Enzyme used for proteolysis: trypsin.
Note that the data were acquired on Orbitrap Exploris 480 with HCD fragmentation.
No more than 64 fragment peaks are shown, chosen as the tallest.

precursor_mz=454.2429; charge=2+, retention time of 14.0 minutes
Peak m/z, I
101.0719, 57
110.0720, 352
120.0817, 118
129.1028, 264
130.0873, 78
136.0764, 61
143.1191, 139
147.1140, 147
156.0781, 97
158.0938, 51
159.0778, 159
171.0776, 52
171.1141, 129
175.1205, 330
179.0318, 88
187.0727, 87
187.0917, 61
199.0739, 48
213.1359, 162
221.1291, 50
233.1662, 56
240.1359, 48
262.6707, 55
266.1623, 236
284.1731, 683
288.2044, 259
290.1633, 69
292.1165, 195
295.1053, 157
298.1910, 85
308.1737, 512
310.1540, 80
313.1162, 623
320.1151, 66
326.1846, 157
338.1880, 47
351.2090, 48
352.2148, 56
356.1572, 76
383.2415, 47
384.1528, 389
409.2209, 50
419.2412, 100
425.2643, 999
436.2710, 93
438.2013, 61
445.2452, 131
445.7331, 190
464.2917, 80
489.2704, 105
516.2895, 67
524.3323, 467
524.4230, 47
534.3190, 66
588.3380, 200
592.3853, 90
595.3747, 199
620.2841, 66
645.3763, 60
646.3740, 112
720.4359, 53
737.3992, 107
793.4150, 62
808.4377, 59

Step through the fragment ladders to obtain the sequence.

The precursor is at m/z 454.2429, its charge is 2+, and its neutral mass is 906.471 Da.

y series, C-terminal end first, starting from the mass of water plus a proton (19.018):
y1 175.1205: +156.1027 = R
y2 288.2044: +113.0839 = L/I
y3 425.2643: +137.0599 = H
y4 524.3323: +99.0680 = V
y5 595.3747: +71.0424 = A
From the final y ion to the whole peptide (MH+): 312.10 = a stretch of undetermined residues

b series, read from the N-terminus, beginning at a proton (1.007):
b? 199.0739: +198.0666 = a stretch of undetermined residues
b? 313.1162: +114.0423 = N
b? 384.1528: +71.0366 = A
b? 620.2841: +236.1313 = a mass that would fit H + V
Spacing between the final b ion and MH+ minus water: 269.18 = a mass that would fit L/I + R

Sequence with mass gaps: (198.0666 Da)NAVHLR. L stands for leucine or isoleucine, which have the same mass.

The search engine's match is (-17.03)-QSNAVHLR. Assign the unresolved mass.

- (-17.03)-QS: calculated 198.064, observed 198.0666
The whole peptide comes to 906.467 Da, against 906.471 measured.

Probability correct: 99%
Annotation:
mz,ion
425.2643,y3+
313.1162,b3+
308.1737,internal AVH
524.3323,y4+
384.1528,b4+
110.0720,Imm-H
175.1205,y1+
288.2044,y2+
595.3747,y5+
445.7331,p-NH3++
295.1053,b3-H2O+
143.1191,internal AV-CO
445.2452,p-H2O++
171.1141,internal AV
298.1910,y5++
356.1572,a4+
620.2841,b6+
101.0719,Imm-Q
262.6707,y4++
171.0776,a2+
158.0938,y1-NH3+
199.0739,b2+